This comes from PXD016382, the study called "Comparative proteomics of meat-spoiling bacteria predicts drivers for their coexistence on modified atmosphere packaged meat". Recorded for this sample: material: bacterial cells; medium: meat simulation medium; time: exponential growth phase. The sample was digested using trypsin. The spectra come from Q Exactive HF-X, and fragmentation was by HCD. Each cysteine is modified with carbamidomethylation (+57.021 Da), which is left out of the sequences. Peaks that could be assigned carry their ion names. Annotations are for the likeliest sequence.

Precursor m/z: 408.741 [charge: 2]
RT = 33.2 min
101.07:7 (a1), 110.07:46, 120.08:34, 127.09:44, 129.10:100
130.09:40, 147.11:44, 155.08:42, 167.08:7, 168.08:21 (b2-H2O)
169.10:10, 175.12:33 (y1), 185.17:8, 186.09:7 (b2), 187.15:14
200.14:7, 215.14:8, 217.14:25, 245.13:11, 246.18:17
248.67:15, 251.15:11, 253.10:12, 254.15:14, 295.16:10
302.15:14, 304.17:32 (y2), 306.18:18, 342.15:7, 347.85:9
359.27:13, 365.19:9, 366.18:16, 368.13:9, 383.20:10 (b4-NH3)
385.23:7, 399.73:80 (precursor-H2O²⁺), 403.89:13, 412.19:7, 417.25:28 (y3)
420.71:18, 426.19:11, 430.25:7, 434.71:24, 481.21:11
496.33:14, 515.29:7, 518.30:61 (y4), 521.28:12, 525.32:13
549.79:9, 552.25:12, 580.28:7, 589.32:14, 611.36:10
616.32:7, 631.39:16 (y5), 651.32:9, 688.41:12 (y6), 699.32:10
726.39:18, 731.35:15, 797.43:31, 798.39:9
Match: QGITIER (prob. 0.90)
Monoisotopic mass: 815.4501 Da; Backbone bonds with an ion: 6 of 6; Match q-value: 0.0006; Organism: Brochothrix thermosphacta; Residues the ladder does not order: none
Probable co-eluting peptide: KGPFADDHLVK (3+), giving 147.11 is y1, 246.18 is y2, 359.27 is y3, 430.25 is b4, 496.33 is y4, 611.36 is y5, 616.32 is b6, 726.39 is y6, 731.35 is b7, 797.43 is y7